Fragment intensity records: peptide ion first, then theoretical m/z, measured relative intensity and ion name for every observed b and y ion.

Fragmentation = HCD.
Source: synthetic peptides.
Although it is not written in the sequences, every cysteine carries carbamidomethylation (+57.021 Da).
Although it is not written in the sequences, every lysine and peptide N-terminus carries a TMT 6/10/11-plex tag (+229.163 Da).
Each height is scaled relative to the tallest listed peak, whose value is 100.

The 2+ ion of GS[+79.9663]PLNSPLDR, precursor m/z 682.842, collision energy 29
175.119 (95) (y1)
287.192 (20) (b1)
290.146 (6) (y2)
454.190 (74) (b2)
500.283 (22) (y4)
587.315 (21) (y5)
664.327 (12) (b4)
701.358 (12) (y6)
778.370 (11) (b5)
865.402 (2) (b6)
911.495 (100) (y8)
1075.539 (3) (b8)
1190.566 (12) (b9)

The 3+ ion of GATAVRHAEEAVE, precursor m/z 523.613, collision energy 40
148.060 (25) (y1)
247.129 (6) (y2)
358.229 (2) (b2)
393.245 (8) (b6++)
459.276 (2) (b3)
461.775 (13) (b7++)
497.293 (10) (b8++)
530.314 (3) (b4)
561.815 (27) (b9++)
626.336 (100) (b10++)
629.382 (2) (b5)
661.854 (43) (b11++)
711.389 (2) (b12++)
785.483 (1) (b6)

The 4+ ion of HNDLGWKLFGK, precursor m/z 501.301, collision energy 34
184.118 (1) (b1++)
241.140 (9) (b2++)
290.686 (2) (y3++)
298.653 (100) (b3++)
355.195 (10) (b4++)
367.229 (11) (b1)
376.276 (5) (y1)
383.706 (12) (b5++)
433.297 (45) (y2)
437.252 (20) (b7+++)
474.947 (1) (b8+++)
476.746 (3) (b6++)
481.272 (4) (b2)
525.857 (32) (y5++)
580.366 (28) (y3)
596.299 (27) (b3)
618.897 (15) (y6++)
647.408 (53) (y7++)
655.375 (12) (b7++)
693.450 (12) (y4)
703.950 (7) (y8++)
709.383 (4) (b4)
711.917 (3) (b8++)
761.463 (1) (y9++)
766.405 (11) (b5)

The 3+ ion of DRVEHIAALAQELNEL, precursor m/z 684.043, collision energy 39
132.102 (5) (y1)
251.153 (4) (b2++)
345.197 (13) (b1)
365.208 (5) (b4++)
433.738 (23) (b5++)
490.280 (23) (b6++)
501.298 (1) (b2)
525.798 (57) (b7++)
561.317 (100) (b8++)
617.859 (44) (b9++)
653.377 (27) (b10++)
717.407 (12) (b11++)
729.409 (3) (b4)
781.928 (6) (b12++)
838.470 (1) (b13++)
866.468 (4) (b5)
979.552 (1) (b6)
1050.589 (2) (b7)
1121.626 (2) (b8)
1234.711 (1) (b9)
1305.748 (2) (b10)

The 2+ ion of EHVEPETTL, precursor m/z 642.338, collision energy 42
132.102 (5) (y1)
233.150 (13) (y2)
334.197 (1) (y3)
359.213 (32) (b1)
362.695 (18) (b4++)
411.221 (12) (b5++)
475.743 (3) (b6++)
496.272 (100) (b2)
560.293 (1) (y5)
595.340 (40) (b3)
724.383 (57) (b4)
821.435 (1) (b5)
950.478 (3) (b6)

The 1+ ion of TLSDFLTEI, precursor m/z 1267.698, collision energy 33
331.218 (22) (b1)
444.302 (20) (b2)
531.334 (12) (b3)
646.361 (100) (b4)
793.429 (58) (b5)
906.513 (43) (b6)
1007.561 (20) (b7)
1136.604 (21) (b8)

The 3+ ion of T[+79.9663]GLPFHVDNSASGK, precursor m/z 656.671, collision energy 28
376.276 (17) (y1)
411.184 (12) (b1)
433.297 (25) (y2)
481.739 (100) (b6++)
520.329 (59) (y3)
531.273 (37) (b7++)
572.301 (24) (y9++)
581.290 (42) (b3)
588.786 (47) (b8++)
591.366 (46) (y4)
645.808 (26) (b9++)
678.398 (33) (y5)
689.324 (21) (b10++)
694.362 (33) (y11++)
724.842 (6) (b11++)
768.358 (6) (b12++)
779.415 (9) (y13++)
792.441 (30) (y6)
825.411 (27) (b5)
907.468 (62) (y7)
962.470 (4) (b6)
1006.537 (22) (y8)

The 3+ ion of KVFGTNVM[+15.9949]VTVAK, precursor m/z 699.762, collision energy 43
294.218 (9) (b1++)
343.752 (11) (b2++)
376.276 (33) (y1)
417.286 (10) (b3++)
445.797 (13) (b4++)
447.313 (50) (y2)
496.321 (27) (b5++)
546.381 (27) (y3)
553.342 (100) (b6++)
587.428 (19) (b1)
602.876 (24) (b7++)
647.429 (32) (y4)
676.394 (6) (b8++)
686.497 (6) (b2)
746.497 (12) (y5)
833.565 (5) (b3)
890.586 (4) (b4)
991.634 (4) (b5)
1105.677 (10) (b6)
1204.745 (2) (b7)

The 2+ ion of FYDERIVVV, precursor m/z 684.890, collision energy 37
118.086 (1) (y1)
217.155 (10) (y2)
377.239 (21) (b1)
470.740 (42) (b5++)
527.282 (10) (b6++)
540.302 (12) (b2)
576.816 (27) (b7++)
585.408 (14) (y5)
626.350 (16) (b8++)
655.329 (100) (b3)
714.451 (90) (y6)
784.371 (13) (b4)
829.478 (4) (y7)
992.541 (11) (y8)

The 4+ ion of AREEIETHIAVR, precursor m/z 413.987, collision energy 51
175.119 (100) (y1)
229.158 (24) (b2++)
229.658 (5) (y4++)
274.187 (14) (y2)
293.679 (22) (b3++)
301.207 (19) (b1)
345.224 (57) (y3)
358.200 (76) (b4++)
414.742 (8) (b5++)
457.308 (5) (b2)
458.309 (30) (y4)
479.264 (8) (b6++)
586.351 (5) (b3)
715.394 (14) (b4)